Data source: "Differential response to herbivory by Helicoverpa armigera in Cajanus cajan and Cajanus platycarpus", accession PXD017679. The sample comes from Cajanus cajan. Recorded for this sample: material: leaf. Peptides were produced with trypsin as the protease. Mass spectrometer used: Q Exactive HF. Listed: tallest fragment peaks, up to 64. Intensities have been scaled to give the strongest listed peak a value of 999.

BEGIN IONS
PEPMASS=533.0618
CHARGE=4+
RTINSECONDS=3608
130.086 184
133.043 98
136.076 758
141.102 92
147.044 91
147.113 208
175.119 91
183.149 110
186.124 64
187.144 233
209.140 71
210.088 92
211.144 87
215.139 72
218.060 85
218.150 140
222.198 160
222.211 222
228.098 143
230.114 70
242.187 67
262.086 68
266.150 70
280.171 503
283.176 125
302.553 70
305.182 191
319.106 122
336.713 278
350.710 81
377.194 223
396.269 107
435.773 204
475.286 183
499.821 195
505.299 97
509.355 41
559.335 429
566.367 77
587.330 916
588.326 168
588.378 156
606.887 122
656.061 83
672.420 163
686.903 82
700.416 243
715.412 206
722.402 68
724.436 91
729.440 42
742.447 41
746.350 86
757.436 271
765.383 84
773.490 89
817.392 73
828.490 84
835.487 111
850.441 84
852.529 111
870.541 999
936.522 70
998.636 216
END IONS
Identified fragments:
y1 +K: 147.11
y2 +A: 218.15
y3 +S: 305.18
y5 +GL: 475.29
y7 +K[Carbamidomethyl]L: 773.49
y8 +P: 870.54
y8++: 435.77
y9 +K: 998.64
y9++: 499.82
y11++ +TI: 606.89
y12++ +C[Carbamidomethyl]: 686.90
y13++ +G: 715.41
y15++ +LL: 828.49
y18+++ +GRP: 656.06
b3 +YGR: 377.19
b5 +PL: 587.33
b6 +L: 700.42
b6++: 350.71
b7 +G: 757.44
y1-NH3: 130.09
y8-H2O: 852.53
a5: 559.34
a6: 672.42
a7: 729.44
int PL-CO: 183.15
int TI-CO: 187.14
int PL: 211.14
int TI: 215.14
int GC[Carbamidomethyl]: 218.06
int IK: 242.19
int C[Carbamidomethyl]T: 262.09
int PK[Carbamidomethyl]: 283.18
int GC[Carbamidomethyl]T: 319.11
int PK[Carbamidomethyl]LGL: 566.37
immonium C(cam): 133.04
immonium Y: 136.08
ID: YGRPLLGC[Carbamidomethyl]TIKPK[Carbamidomethyl]LGLSAK
Confidence in the match: 0.75
Alternatives: none